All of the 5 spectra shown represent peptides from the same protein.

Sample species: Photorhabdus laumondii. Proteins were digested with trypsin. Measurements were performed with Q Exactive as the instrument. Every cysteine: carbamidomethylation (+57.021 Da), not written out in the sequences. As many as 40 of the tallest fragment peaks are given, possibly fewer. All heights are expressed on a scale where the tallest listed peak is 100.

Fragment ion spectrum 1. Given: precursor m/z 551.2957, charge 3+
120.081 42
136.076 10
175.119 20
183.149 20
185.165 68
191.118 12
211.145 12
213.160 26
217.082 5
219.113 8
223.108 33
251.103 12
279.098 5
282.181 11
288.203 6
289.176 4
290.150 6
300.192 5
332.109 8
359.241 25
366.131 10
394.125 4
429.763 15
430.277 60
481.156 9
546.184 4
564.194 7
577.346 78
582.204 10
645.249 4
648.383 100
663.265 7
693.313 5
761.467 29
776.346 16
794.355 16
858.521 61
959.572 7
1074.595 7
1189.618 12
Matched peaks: imm. F 120.081; imm. Y 136.076; y1 175.119; internal-PL-CO 183.149; a2 185.165; internal-AF-CO 191.118; internal-PL 211.145; b2 213.160; internal-DT 217.082; internal-AF 219.113; internal-SY-CO 223.108; internal-SY 251.103; internal-YD 279.098; b3-H2O 282.181; y2 288.203; y5(2+) 289.176; internal-AFA 290.150; b3 300.192; internal-DDT 332.109; y3 359.241; internal-SYD 366.131; internal-YDD 394.125; y8(2+) 429.763; y4 430.277; internal-SYDD 481.156; y5 577.346; y6 648.383; b6 693.313; y7 761.467; b7-H2O 776.346; b7 794.355; y8 858.521; y9 959.572; y10 1074.595; y11 1189.618
Best candidate: VISYDDTPLAFAALR
Estimated probability: 99%

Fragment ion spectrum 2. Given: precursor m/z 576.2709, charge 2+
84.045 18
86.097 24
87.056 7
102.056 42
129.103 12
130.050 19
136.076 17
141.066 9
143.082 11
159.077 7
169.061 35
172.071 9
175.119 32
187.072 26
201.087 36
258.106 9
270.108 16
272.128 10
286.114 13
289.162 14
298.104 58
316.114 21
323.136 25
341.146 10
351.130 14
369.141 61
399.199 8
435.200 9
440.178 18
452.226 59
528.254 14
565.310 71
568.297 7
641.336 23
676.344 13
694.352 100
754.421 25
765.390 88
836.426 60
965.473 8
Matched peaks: imm. E-H2O 84.045; imm. L/I 86.097; imm. N 87.056; a1 102.056; imm. Y 136.076; internal-AA 143.082; a2 159.077; b2-H2O 169.061; y1 175.119; b2 187.072; internal-EA 201.087; internal-GEA 258.106; internal-EAA 272.128; y2 289.162; b3-H2O 298.104; b3 316.114; b4-H2O 369.141; y3-NH3 435.200; b5-H2O 440.178; y3 452.226; y4 565.310; y5-H2O 676.344; y5 694.352; y6 765.390; y7 836.426; y8 965.473
Best candidate: EGEAAEIYNR
Estimated probability: 99%

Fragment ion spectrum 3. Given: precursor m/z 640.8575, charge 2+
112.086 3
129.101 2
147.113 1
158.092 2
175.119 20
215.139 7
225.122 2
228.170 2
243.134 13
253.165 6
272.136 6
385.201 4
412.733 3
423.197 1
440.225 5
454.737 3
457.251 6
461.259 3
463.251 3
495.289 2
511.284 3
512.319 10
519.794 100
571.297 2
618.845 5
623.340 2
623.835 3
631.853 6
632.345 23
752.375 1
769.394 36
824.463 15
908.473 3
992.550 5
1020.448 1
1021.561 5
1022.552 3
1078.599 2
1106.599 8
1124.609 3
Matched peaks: imm. R-NH3 112.086; y1-NH3 158.092; y1 175.119; a2 215.139; b2-H2O 225.122; b2 243.134; y2-NH3 272.136; y7(2+) 385.201; b7(2+) 412.733; y4-NH3 440.225; y8-NH3(2+) 454.737; y4 457.251; b8(2+) 461.259; y8(2+) 463.251; b4-NH3 495.289; y9-NH3(2+) 511.284; b4 512.319; y9(2+) 519.794; y5 571.297; prec-H2O(2+) 631.853; prec-NH3(2+) 632.345; y7-NH3 752.375; y7 769.394; b7 824.463; y8-NH3 908.473; b9 992.550; y9-NH3 1021.561; y9-NH3 13C 1022.552; a10 1078.599; b10 1106.599
Best candidate: LELRPTNPANR
Estimated probability: 99%

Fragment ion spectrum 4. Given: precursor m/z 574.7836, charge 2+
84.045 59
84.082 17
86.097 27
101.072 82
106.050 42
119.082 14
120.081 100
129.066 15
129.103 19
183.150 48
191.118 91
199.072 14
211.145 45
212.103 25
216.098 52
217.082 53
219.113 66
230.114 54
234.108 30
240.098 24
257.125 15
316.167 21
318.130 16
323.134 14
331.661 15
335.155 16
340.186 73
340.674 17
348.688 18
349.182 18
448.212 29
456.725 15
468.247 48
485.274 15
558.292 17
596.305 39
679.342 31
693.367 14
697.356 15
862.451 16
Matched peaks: imm. E-H2O 84.045; imm. L/I 86.097; imm. Q 101.072; y1 106.050; imm. F 120.081; a2 191.118; y2-H2O 216.098; y2-NH3 217.082; b2 219.113; y2 234.108; b3 316.167; y3-NH3 318.130; y3 335.155; internal-PLE 340.186; internal-PLEQ 468.247; b5 558.292; internal-PLEQQ 596.305; internal-PLEQQT 697.356
Best candidate: FAPLEQQTQS
Estimated probability: 99%

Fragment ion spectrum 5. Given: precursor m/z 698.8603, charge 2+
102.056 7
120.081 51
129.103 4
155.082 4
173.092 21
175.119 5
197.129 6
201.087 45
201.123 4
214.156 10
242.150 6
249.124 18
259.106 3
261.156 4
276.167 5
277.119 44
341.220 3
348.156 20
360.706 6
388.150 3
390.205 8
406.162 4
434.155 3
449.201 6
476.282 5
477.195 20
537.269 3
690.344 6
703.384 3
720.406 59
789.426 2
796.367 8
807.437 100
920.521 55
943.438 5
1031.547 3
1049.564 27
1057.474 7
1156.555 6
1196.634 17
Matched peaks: imm. E 102.056; imm. F 120.081; a2 173.092; y1 175.119; b2 201.087; internal-IS 201.123; internal-EF-CO 249.124; internal-EF-H2O 259.106; y2 276.167; internal-EF 277.119; b3 348.156; y6(2+) 360.706; internal-EFE-H2O 388.150; internal-FEI 390.205; internal-EFE 406.162; a4 449.201; y4 476.282; b4 477.195; prec-NH3(2+) 690.344; y6-NH3 703.384; y6 720.406; y7-H2O 789.426; y7 807.437; y8 920.521; y9-H2O 1031.547; y9 1049.564; y10 1196.634
Best candidate: AEFEISPFSITR
Estimated probability: 99%

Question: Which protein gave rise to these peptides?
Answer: Transporter substrate-binding domain-containing protein (GPY51_18500, A0A6L9JT05).

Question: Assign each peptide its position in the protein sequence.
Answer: LELRPTNPANR (75-85), VISYDDTPLAFAALR (163-177), AEFEISPFSITR (204-215), EGEAAEIYNR (243-252), FAPLEQQTQS (269-278).

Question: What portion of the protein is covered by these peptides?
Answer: 58 of 278 residues; coverage 21%.